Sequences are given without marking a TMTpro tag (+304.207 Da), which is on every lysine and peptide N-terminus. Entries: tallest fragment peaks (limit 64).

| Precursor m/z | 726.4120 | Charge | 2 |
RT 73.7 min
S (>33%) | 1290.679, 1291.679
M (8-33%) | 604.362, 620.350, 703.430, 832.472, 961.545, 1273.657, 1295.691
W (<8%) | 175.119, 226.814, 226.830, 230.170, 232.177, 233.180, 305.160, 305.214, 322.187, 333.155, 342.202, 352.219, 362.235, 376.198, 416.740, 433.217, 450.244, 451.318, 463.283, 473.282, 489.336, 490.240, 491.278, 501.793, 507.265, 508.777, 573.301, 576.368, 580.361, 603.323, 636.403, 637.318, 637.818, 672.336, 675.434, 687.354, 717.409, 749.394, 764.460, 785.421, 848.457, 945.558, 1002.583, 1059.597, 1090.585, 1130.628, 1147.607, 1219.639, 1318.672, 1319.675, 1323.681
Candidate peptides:
1) GELVEIGGAFR, firm, 99%
Modified residues: only the fixed ones
Formula: C59[13C]7H107N15[15N]2O19
Calculated mass: 1450.8105 Da
Precursor mass error: -0.7 ppm
Matched intensity: 32%
Cleavages seen: 10 of 10
Precursor neutral mass: 1450.809 Da
Order not fixed by the main ion series: none
Interpreted peaks: 175.119 [y1], 305.160 [y2-NH3], 305.214 [intact tag], 322.187 [y2], 333.155 [int. GGAF], 342.202 [int. ELV], 362.235 [b1], 376.198 [y3-NH3], 433.217 [y4-NH3], 450.244 [y4], 463.283 [a2], 490.240 [y5-NH3], 491.278 [b2], 507.265 [y5], 576.368 [a3], 603.323 [y6-NH3], 604.362 [b3], 620.350 [y6], 675.434 [a4], 703.430 [b4], 717.409 [precursor-H2O++], 749.394 [y7], 832.472 [b5], 848.457 [y8], 945.558 [b6], 961.545 [y9], 1002.583 [b7], 1059.597 [b8], 1090.585 [y10], 1130.628 [b9]

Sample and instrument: Protein cleavage by trypsin. Instrument used: Orbitrap Fusion Lumos.